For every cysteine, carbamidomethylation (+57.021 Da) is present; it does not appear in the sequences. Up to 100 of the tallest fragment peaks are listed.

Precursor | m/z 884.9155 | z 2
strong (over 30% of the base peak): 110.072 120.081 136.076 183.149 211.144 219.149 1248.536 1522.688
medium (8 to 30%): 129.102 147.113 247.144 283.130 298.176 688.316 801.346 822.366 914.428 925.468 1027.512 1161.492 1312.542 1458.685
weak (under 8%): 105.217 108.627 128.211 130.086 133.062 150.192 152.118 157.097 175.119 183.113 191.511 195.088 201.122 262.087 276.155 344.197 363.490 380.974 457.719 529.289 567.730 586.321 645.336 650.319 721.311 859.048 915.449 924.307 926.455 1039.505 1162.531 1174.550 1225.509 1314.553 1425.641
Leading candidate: FVPISGW(diox)QGDNM(ox)IEK
How sure: 0.85
Modifications: dioxidation on W7 and oxidation on M12; Formula: C78H117N19O26S; Monoisotopic mass: 1767.8138 Da; Precursor error: +1.5 ppm; Intensity explained: 39%; Cleavages seen: 8 of 14; Measured neutral mass: 1767.816 Da
Assignments:
- 120.081: Imm-F
- 129.102: y1-H2O
- 130.086: y1-NH3
- 147.113: y1
- 219.149: a2
- 247.144: b2
- 276.155: y2
- 298.176: int(PIS)
- 344.197: b3
- 586.321: y5-CH4SO
- 650.319: y5
- 822.366: y7
- 1225.509: y10
- 1312.542: y11
- 1425.641: y12
- 1458.685: y13-CH4SO
- 1522.688: y13

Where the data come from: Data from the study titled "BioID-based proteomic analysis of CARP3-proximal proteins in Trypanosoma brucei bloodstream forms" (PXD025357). The analysed material came from Trypanosoma brucei. Conditions of this sample: material: cells; time: bloodstream form. Proteolytic enzyme: trypsin. MS instrument: Q Exactive. The peak lists were processed by MaxQuant, which moves fragments of known charge to their 1+ m/z.